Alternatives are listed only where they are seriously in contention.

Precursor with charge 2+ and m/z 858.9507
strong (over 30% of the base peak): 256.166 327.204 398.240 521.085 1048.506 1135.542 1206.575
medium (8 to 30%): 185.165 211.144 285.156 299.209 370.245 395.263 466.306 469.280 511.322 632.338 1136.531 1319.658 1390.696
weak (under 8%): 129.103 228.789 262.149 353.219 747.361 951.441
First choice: AALAALASPGFDAAEVSR - firm
Mods: none
Chemical formula: C75H121N21O25
Precursor error: +1.5 ppm
Explained intensity: 77%
Bond coverage: 10 of 17
Protein's organism: Caulobacter vibrioides
Stretches of unproven order: A1-L3, G10-F11, A13-V16, S17-R18
Fragment matches: [(256.166, "b3"), (262.149, "y2"), (299.209, "a4"), (327.204, "b4"), (370.245, "a5"), (398.240, "b5"), (511.322, "b6"), (632.338, "y6"), (747.361, "y7"), (951.441, "y9"), (1048.506, "y10"), (1135.542, "y11"), (1206.575, "y12"), (1319.658, "y13"), (1390.696, "y14")]

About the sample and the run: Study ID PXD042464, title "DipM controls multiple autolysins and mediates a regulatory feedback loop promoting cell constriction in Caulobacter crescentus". Organism(s): Caulobacter vibrioides. For digestion, trypsin was used. Instrument: Q Exactive Plus; fragmentation: HCD.